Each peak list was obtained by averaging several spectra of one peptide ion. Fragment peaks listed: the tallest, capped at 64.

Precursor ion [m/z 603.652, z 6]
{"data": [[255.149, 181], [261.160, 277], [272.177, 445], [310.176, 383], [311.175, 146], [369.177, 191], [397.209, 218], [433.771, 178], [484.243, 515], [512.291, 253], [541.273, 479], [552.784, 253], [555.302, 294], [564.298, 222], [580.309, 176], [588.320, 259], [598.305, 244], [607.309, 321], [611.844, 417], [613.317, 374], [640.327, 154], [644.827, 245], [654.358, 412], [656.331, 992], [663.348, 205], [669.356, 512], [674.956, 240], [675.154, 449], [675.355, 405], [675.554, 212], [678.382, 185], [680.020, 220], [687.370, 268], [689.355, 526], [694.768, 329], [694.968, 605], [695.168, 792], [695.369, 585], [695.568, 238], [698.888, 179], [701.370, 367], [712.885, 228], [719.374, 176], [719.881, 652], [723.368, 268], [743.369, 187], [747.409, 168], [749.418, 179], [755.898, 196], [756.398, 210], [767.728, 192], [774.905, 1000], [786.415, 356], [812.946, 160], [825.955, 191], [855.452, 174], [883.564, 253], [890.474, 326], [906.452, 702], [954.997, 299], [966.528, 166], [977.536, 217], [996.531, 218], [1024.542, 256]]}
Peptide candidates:
1) FVDRGERPFVLGPTHEEVITDLIRNELSSYK - near certain, 99%
Mods: none
Molecular formula: C162H254N44O50
Theoretical neutral mass: 3615.8685 Da
Bonds covered: 15 of 30
Source protein: Proline--tRNA ligase (proS, P16659)
Residues: 96-126
Taxon: Escherichia coli
Stretches of unproven order: F1-F9, V10-L11, P13-T14, I23-L27, Y30-K31
Fragment assignments:
- b17(3+), 656.331
- y12(2+), 719.881
- b18(3+), 689.355
- y4, 484.243
- y11(2+), 669.356
- y10(2+), 611.844
- y2, 310.176
- b16(3+), 613.317
- b14(2+), 786.415
- y15(2+), 890.474
- y16(2+), 954.997
- y9(2+), 555.302
- b12(2+), 687.370
- b9(2+), 552.784
- y3, 397.209
- y20(3+), 767.728
- y14(2+), 825.955
- y2+i, 311.175

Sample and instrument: This one is from Escherichia coli. Fragmentation used: HCD.